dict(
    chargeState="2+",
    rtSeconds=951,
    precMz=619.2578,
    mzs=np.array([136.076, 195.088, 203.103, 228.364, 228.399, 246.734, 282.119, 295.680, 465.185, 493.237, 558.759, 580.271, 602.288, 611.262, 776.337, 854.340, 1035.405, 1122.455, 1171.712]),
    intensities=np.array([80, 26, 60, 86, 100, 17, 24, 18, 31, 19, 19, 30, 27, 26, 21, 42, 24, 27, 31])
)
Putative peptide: HGSGSGQSSSYSP (good)
Modified residues: none
Formula: C49H72N16O22
Calculated monoisotopic mass: 1236.5007 Da
Precursor error: +0.3 ppm
Cleavages seen: 5 of 12
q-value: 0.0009
Taxon: Homo sapiens
Precursor neutral mass: 1236.501 Da
Specificity: one end was not made by the enzyme
Stretches of unproven order: H1-G2, G4-Q7, S8-Y11
Peak annotations: 203.103 = y2; 195.088 = b2; 282.119 = b3; 611.262 = b7; 1035.405 = b11; 1122.455 = b12; 465.185 = b6-H2O; 854.340 = b10-H2O; 136.076 = imm Y

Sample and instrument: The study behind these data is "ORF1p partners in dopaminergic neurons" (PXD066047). Organisms in this study: Homo sapiens and Mus musculus. The sample: material: differentiated dopaminergic neurons. Protease: trypsin. Acquired on Orbitrap Exploris 480 with HCD.